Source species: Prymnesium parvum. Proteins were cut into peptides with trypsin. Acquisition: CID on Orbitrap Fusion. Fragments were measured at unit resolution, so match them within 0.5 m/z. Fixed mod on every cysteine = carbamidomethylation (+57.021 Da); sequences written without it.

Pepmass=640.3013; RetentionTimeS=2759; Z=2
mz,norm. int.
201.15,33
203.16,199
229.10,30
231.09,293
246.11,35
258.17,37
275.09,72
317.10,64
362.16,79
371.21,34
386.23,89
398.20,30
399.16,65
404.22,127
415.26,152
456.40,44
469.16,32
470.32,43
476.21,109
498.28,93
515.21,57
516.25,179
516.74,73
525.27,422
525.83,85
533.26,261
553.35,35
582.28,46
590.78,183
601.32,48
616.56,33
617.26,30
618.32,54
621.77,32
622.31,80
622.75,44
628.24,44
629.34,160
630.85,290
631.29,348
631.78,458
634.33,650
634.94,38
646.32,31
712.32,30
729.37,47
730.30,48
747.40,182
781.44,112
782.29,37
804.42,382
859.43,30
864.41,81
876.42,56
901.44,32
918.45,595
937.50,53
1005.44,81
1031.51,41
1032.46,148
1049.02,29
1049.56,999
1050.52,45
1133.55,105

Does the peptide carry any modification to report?
No, none to report.

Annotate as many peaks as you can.
275.09 (y2+ +QK), 404.22 (y3+ +E), 634.33 (y5+ +TE), 804.42 (y7+ +GI), 918.45 (y8+ +N), 1049.56 (y9+ +M), 525.27 (y9++), 590.78 (y10++ +M), 231.09 (b2+ +VM), 362.16 (b3+ +M), 476.21 (b4+ +N), 646.32 (b6+ +GI), 876.42 (b8+ +TE), 1005.44 (b9+ +E), 1133.55 (b10+ +Q), 258.17 (y2-NH3+), 386.23 (y3-H2O+), 617.26 (y5-NH3+), 901.44 (y8-NH3+), 1031.51 (y9-H2O+), 1032.46 (y9-NH3+), 628.24 (b6-H2O+), 629.34 (b6-NH3+), 859.43 (b8-NH3+), 203.16 (a2+), 618.32 (a6+), 516.25 (b5-NH3+ or y4-NH3+), 533.26 (y4+ or b5+), 747.40 (y6+ or b7+), 631.78 (parent-H2O++), 1050.52 (y9+ 13C)

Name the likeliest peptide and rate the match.
VMMNGITEEQK
Chance of being right: 0.99